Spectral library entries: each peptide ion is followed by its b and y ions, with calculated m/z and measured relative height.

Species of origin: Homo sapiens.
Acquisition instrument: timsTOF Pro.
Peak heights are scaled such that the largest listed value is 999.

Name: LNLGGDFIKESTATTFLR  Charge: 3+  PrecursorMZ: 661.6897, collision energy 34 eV
- 228.134 [226] [b2]
- 341.218 [297] [b3]
- 435.271 [320] [y3]
- 536.319 [405] [y4]
- 570.288 [353] [b6]
- 577.314 [377] [y10++]
- 633.856 [999] [y11++]
- 637.367 [410] [y5]
- 707.390 [645] [y12++]
- 708.404 [217] [y6]
- 793.415 [99] [y14++]
- 809.452 [283] [y7]
- 821.925 [415] [y15++]
- 878.467 [405] [y16++]
- 896.484 [579] [y8]
- 935.489 [443] [y17++]
- 1025.526 [358] [y9]
- 1087.578 [189] [b10]
- 1153.621 [330] [y10]

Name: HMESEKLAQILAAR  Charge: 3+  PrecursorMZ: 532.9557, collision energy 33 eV
- 398.149 [472] [b3]
- 430.277 [310] [y4]
- 543.361 [999] [y5]
- 614.224 [306] [b5]
- 664.880 [324] [y12++]
- 671.420 [310] [y6]
- 742.319 [301] [b6]
- 742.457 [279] [y7]
- 855.541 [239] [y8]

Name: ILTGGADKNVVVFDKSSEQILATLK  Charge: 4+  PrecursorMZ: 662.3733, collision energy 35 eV
- 361.245 [931] [y3]
- 432.282 [999] [y4]
- 545.366 [704] [y5]
- 715.388 [659] [b14++]
- 786.508 [272] [y7]
- 870.468 [851] [b9]
- 889.009 [397] [y16++]
- 915.551 [601] [y8]
- 969.536 [250] [b10]
- 1002.583 [102] [y9]
- 1089.615 [988] [y10]
- 1103.110 [659] [y20++]
- 1160.131 [783] [y22++]
- 1677.942 [102] [y15]

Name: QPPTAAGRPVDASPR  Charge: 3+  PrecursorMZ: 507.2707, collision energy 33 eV
- 430.241 [602] [y4]
- 477.759 [566] [y9++]
- 513.278 [530] [y10++]
- 545.268 [536] [y5]
- 548.797 [453] [y11++]
- 599.320 [381] [y12++]
- 644.336 [371] [y6]
- 647.847 [999] [y13++]
- 741.389 [479] [y7]

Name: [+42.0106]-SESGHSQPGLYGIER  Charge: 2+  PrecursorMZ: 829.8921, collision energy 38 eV
- 304.162 [616] [y2]
- 474.267 [419] [y4]
- 540.205 [705] [b5]
- 627.237 [437] [b6]
- 637.330 [446] [y5]
- 755.295 [589] [b7]
- 904.489 [910] [y8]
- 1022.454 [633] [b10]
- 1032.547 [410] [y9]
- 1119.579 [999] [y10]
- 1313.660 [357] [y12]

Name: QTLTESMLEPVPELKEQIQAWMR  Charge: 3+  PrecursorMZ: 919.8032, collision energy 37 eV
- 230.114 [790] [b2]
- 343.198 [589] [b3]
- 444.245 [268] [b4]
- 492.239 [149] [y3]
- 563.276 [537] [y4]
- 573.288 [597] [b5]
- 651.853 [969] [y10++]
- 764.901 [649] [y12++]
- 791.360 [201] [b7]
- 804.419 [477] [y6]
- 862.961 [798] [y14++]
- 904.444 [432] [b8]
- 913.466 [999] [b16++]
- 927.483 [850] [y15++]
- 932.477 [984] [y7]
- 984.025 [485] [y16++]
- 1033.487 [432] [b9]
- 1093.061 [432] [y18++]
- 1208.106 [500] [y20++]
- 1264.648 [954] [y21++]
- 1431.741 [522] [y11]

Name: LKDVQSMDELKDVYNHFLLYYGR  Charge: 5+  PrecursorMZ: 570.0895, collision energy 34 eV
- 357.213 [635] [b3]
- 558.267 [705] [y4]
- 584.340 [953] [b5]
- 671.351 [263] [y5]
- 722.872 [999] [y11++]
- 784.435 [488] [y6]
- 844.433 [875] [y13++]
- 931.504 [720] [y7]

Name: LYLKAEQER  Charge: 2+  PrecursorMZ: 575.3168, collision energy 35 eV
- 277.155 [793] [b2]
- 561.263 [787] [y4]
- 632.300 [999] [y5]
- 760.395 [581] [y6]
- 873.479 [630] [y7]
- 1036.542 [182] [y8]

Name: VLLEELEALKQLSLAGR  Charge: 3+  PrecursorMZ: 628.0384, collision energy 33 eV
- 213.160 [806] [b2]
- 303.178 [638] [y3]
- 503.294 [722] [y5]
- 593.351 [999] [y11++]
- 616.378 [579] [y6]
- 649.893 [839] [y12++]
- 714.414 [974] [y13++]
- 744.436 [562] [y7]
- 778.936 [646] [y14++]
- 835.478 [999] [y15++]
- 872.531 [856] [y8]
- 892.020 [546] [y16++]
- 985.615 [672] [y9]
- 1056.652 [537] [y10]
- 1185.695 [747] [y11]
- 1266.730 [437] [b11]

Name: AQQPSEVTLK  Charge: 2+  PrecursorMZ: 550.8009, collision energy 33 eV
- 260.197 [552] [y2]
- 361.245 [650] [y3]
- 589.356 [520] [y5]
- 676.388 [430] [y6]
- 740.357 [357] [b7]
- 773.440 [999] [y7]
- 901.499 [479] [y8]